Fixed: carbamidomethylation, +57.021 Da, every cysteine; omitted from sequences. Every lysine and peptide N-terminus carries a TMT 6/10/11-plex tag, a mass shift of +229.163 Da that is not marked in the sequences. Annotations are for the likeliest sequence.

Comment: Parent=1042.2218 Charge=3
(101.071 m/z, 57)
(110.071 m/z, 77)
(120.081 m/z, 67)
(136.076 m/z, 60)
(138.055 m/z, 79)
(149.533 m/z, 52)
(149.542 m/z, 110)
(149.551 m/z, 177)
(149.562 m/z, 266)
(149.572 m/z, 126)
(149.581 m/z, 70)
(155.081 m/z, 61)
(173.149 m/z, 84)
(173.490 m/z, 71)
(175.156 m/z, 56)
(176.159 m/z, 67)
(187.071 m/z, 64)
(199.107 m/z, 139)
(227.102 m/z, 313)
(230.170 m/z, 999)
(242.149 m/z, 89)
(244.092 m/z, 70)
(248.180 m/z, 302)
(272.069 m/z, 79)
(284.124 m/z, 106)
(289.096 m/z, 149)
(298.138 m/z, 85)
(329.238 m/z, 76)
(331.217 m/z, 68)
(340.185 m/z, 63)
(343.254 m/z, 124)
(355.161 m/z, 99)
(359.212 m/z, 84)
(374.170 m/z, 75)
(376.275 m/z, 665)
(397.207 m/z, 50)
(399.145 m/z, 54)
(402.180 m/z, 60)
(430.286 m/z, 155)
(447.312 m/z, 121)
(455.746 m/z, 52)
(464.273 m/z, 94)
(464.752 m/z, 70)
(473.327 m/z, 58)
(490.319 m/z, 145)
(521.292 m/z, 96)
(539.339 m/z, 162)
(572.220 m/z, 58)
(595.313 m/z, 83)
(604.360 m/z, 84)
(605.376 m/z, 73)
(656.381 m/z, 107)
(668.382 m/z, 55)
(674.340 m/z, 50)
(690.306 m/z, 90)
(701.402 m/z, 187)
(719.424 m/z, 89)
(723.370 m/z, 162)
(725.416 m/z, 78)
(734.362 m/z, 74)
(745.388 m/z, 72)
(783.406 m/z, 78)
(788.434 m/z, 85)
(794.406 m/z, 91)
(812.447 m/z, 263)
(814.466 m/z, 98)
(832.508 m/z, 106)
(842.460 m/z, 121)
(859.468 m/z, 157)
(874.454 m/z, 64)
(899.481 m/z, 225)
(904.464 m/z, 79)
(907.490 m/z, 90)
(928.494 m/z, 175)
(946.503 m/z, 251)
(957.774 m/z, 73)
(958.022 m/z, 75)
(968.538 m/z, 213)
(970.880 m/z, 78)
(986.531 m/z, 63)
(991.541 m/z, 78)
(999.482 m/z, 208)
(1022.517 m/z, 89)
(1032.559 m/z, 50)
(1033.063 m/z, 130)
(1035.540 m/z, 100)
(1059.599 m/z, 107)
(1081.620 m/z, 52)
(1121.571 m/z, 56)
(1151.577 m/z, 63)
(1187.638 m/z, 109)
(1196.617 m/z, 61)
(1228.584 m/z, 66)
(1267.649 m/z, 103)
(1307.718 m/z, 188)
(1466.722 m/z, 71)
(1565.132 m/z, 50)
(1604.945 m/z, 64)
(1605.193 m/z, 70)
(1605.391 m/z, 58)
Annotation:
376.275,y1 +K
539.339,y2 +Y
725.416,y3 +W
812.447,y4 +S
968.538,y6 +GV
1081.620,y7 +I
1307.718,y9 +PE
329.238,b1 +V
430.286,b2 +T
701.402,b5 +VGD
788.434,b6 +S
859.468,b7 +A
946.503,b8 +S
1187.638,b10 +LQ
928.494,b8-H2O
242.149,int. LAG
340.185,int. PEI
397.207,int. PEIG
402.180,int. LQC
101.071,imm Q
136.076,imm Y
230.170,cleaved tag
Putative IDs: {"VTVGDSASLQCQLAGTPEIGVSWYK": "very high"}
Modified residues: only the fixed ones
Explained intensity: 36%
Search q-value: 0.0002
Neutral mass: 3123.644 Da

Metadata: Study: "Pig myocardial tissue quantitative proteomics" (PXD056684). The analysed material came from Sus scrofa domesticus. Recorded for this sample: strain: Large White; material: myocardial tissue. Cleavage enzyme: trypsin. The measurements used Orbitrap Fusion as the mass spectrometer and HCD for fragmentation.